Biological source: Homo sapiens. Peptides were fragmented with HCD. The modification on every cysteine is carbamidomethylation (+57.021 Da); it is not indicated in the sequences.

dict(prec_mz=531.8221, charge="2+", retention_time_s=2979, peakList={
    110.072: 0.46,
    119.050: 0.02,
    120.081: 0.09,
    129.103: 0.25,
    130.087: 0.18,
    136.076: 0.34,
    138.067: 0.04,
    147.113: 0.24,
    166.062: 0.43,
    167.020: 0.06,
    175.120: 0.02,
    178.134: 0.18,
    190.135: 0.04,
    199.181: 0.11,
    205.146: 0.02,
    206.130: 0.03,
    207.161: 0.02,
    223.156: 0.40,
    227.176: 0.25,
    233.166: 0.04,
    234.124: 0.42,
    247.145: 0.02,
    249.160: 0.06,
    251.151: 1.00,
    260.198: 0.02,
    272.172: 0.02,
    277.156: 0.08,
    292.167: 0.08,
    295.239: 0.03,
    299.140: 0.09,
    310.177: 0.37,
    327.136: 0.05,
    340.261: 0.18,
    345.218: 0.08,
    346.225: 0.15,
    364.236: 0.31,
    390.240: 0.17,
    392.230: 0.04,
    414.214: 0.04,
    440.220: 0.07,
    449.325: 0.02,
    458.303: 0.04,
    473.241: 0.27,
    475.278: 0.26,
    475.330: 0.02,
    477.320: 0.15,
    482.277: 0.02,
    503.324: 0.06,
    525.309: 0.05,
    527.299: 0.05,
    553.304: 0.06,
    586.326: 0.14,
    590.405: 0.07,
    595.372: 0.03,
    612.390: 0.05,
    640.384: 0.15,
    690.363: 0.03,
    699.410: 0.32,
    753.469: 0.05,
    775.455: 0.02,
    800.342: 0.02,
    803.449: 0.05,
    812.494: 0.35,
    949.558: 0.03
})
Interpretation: IHILLYYK
How sure: very high
Not ruled out: none
Elemental formula: C54H83N11O11 | Matched intensity: 75% | Bonds covered: 7 of 7 | Protein match: 26S proteasome non-ATPase regulatory subunit 10 (PSMD10, O75832) | Organism: Homo sapiens
Explained peaks:
imm. H: 110.072
y1-H2O: 129.103
y1-NH3: 130.087
imm. Y: 136.076
y1: 147.113
IL-CO internal: 199.181
a2: 223.156
IL internal: 227.176
LY-CO internal: 249.160
b2: 251.151
LY internal: 277.156
y2-H2O: 292.167
YY-CO internal: 299.140
y2: 310.177
YY internal: 327.136
ILL internal: 340.261
b3-H2O: 346.225
b3: 364.236
LLY internal: 390.240
LYY internal: 440.220
a4: 449.325
y3: 473.241
y7++: 475.278
b4: 477.320
ILLY internal: 503.324
LLYY internal: 553.304
y4: 586.326
b5: 590.405
y5: 699.410
b6: 753.469
y6: 812.494
y7: 949.558